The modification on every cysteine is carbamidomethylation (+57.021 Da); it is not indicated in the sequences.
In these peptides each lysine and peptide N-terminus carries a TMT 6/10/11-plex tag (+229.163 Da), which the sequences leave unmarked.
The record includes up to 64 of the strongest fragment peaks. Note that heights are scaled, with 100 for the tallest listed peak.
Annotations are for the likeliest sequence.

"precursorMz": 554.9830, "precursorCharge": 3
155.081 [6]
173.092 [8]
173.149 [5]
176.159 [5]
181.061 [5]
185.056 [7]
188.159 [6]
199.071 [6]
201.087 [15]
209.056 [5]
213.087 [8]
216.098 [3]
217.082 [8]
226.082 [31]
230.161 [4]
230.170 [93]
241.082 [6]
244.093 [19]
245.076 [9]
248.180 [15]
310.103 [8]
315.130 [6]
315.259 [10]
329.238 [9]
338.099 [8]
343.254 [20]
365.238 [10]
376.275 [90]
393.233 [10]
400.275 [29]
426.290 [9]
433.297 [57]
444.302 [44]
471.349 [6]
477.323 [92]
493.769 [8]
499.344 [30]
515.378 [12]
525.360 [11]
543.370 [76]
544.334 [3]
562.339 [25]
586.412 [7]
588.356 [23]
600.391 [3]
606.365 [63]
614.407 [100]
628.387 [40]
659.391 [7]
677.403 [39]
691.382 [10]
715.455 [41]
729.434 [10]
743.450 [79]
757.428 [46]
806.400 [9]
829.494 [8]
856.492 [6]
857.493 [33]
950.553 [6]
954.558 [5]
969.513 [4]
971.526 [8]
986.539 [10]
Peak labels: internal AE-CO at 173.092 | internal AE at 201.087 | internal EN-CO at 216.098 | internal EN-H2O at 226.082 | y(2)-H2O^2+ at 230.161 | tag ion at 230.170 | internal EN at 244.093 | internal AEN at 315.130 | a(1) at 315.259 | b(1) at 343.254 | y(1) at 376.275 | b(2)-H2O at 426.290 | b(2) at 444.302 | y(2) at 477.323 | a(3) at 515.378 | b(3)-H2O at 525.360 | b(3) at 543.370 | a(4) at 586.412 | y(3)-H2O at 588.356 | y(3) at 606.365 | b(4) at 614.407 | y(4)-H2O at 659.391 | y(4) at 677.403 | a(5) at 715.455 | b(5) at 743.450 | a(6) at 829.494 | b(6) at 857.493 | b(7)-NH3 at 969.513 | b(7) at 986.539
Peptide call: LTVAENEAETK [near certain, 99%]
Calculated mass: 1661.9242 Da
Mass error: +1.8 ppm
Share of listed intensity explained: 69%
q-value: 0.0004
Species: Homo sapiens
Stretches of unproven order: none
Likely interfering peptide: VAVEEVDEEGK [z=3] - b(2) at 400.275 | y(2) at 433.297 | b(3) at 499.344 | y(3) at 562.339 | b(4) at 628.387 | y(4) at 691.382 | b(5) at 757.428 | b(6) at 856.492 | b(7) at 971.526

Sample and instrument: The specimen is from Homo sapiens. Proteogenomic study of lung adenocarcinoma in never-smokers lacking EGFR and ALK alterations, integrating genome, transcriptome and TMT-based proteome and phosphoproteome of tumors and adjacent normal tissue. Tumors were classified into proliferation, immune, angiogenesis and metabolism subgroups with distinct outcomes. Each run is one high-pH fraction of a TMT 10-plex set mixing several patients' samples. Experimental condition: material: lung tissue; clinical group: never-smoker lung adenocarcinoma without EGFR or ALK alteration; extract: tryptic peptides, high-pH reversed-phase fraction, global proteome; fraction: 8. The peptides result from digestion with trypsin. The mass spectrometer used was Q Exactive, with HCD as the fragmentation method.